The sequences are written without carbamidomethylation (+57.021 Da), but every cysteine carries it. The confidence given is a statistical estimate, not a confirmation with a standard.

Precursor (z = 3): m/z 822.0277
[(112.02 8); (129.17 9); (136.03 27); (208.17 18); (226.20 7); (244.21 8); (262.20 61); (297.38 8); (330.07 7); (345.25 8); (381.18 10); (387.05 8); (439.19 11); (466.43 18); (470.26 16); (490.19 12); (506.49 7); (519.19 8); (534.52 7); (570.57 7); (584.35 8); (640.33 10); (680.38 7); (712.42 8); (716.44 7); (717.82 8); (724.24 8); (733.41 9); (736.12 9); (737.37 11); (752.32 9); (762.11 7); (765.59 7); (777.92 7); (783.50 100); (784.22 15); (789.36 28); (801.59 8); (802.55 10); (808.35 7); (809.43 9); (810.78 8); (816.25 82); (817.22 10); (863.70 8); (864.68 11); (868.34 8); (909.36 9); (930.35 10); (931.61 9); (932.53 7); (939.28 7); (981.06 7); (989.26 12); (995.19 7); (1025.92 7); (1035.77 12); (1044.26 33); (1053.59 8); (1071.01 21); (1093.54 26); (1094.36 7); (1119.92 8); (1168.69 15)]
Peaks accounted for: {"136.03": "imm. Y", "208.17": "b2-H2O", "226.20": "b2", "244.21": "y2-H2O", "262.20": "y2", "470.26": "y8-H3PO4(2+)", "490.19": "y4", "519.19": "y8(2+)", "534.52": "y9-H3PO4(2+)", "584.35": "b10-H2O(2+)", "640.33": "y10(2+)", "712.42": "b6-NH3", "716.44": "y6-NH3", "733.41": "y6", "789.36": "p-H3PO4(3+)", "802.55": "y7-H3PO4", "808.35": "b7-H2O", "809.43": "b7-NH3", "816.25": "p-H2O(3+)", "868.34": "y14(2+)", "930.35": "b15(2+)", "981.06": "y16-H2O(2+)", "1035.77": "b17-H2O(2+)", "1044.26": "b17(2+)", "1071.01": "y18-H3PO4(2+)", "1168.69": "y19(2+)"}
Shortlist:
1. QPYPSRPPFDNQHS[Phospho]QDLDSR: 99%
PTMs: phosphorylation on S14
Theoretical neutral mass: 2463.0605 Da
Share of listed intensity explained: 50%
Bonds covered: 10 of 19
Source protein: Tight junction protein 1 (TJP1, Q07157)
Location: 1098-1117
Precursor neutral mass: 2463.061 Da
Stretches of unproven order: Y3-R6, P7-D10, N11-Q12, H13-S14, S19-R20

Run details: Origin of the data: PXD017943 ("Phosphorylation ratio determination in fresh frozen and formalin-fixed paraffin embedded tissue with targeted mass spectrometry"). The sample under study is from Homo sapiens. Measurements were performed with Orbitrap Fusion Lumos as the instrument. MS2 resolution: low (0.5 m/z tolerance).